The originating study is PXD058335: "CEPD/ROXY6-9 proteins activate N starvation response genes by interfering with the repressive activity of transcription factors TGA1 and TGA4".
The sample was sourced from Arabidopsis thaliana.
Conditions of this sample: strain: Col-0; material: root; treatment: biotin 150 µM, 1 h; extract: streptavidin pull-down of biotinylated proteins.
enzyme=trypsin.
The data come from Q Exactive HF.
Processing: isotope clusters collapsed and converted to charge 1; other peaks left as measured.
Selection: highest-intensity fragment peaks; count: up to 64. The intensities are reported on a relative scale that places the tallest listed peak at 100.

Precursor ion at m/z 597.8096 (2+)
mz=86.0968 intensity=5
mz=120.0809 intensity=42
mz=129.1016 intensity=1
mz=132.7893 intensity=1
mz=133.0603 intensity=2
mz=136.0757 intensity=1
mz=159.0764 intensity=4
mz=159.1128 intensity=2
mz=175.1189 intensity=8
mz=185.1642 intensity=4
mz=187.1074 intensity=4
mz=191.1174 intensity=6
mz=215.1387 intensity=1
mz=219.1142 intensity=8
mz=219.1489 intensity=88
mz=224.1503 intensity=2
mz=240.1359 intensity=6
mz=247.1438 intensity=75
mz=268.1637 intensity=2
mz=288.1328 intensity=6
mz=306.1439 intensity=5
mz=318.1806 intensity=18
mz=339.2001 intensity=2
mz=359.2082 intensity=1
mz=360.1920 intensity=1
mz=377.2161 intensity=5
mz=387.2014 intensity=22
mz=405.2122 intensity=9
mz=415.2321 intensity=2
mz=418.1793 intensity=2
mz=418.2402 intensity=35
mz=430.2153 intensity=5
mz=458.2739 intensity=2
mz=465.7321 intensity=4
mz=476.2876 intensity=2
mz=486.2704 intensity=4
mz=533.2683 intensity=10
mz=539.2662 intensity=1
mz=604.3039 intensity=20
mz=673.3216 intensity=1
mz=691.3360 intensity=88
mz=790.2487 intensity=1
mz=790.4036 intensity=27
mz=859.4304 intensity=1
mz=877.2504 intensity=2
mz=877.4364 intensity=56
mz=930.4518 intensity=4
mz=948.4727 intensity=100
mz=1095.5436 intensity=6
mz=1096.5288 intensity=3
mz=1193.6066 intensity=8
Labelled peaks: {"Imm-F": 120.0809, "int AS": 159.0764, "int SV-CO": 159.1128, "y1+": 175.1189, "int SV": 187.1074, "int FA-CO": 191.1174, "int FA": 219.1142, "a2+": 219.1489, "b2+": 247.1438, "int FAS-H2O": 288.1328, "int FAS": 306.1439, "b3+": 318.1806, "a4+": 377.2161, "b4-H2O+": 387.2014, "b4+": 405.2122, "y4+": 418.2402, "y9-H2O++": 430.2153, "y10-H2O++": 465.7321, "b5-H2O+": 486.2704, "y5+": 533.2683, "y11-H2O++": 539.2662, "y6+": 604.3039, "y7-H2O+": 673.3216, "y7+": 691.3360, "y8+": 790.4036, "y9-H2O+": 859.4304, "y9+": 877.4364, "y10+": 948.4727, "y11+": 1095.5436}
Candidates, best first:
1. VFASVSADGSVR (0.99)
PTMs: none
Precursor mass error: +0.5 ppm
Explained intensity: 92%
Bonds covered: 9 of 11
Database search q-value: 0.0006
Measured neutral mass: 1193.605 Da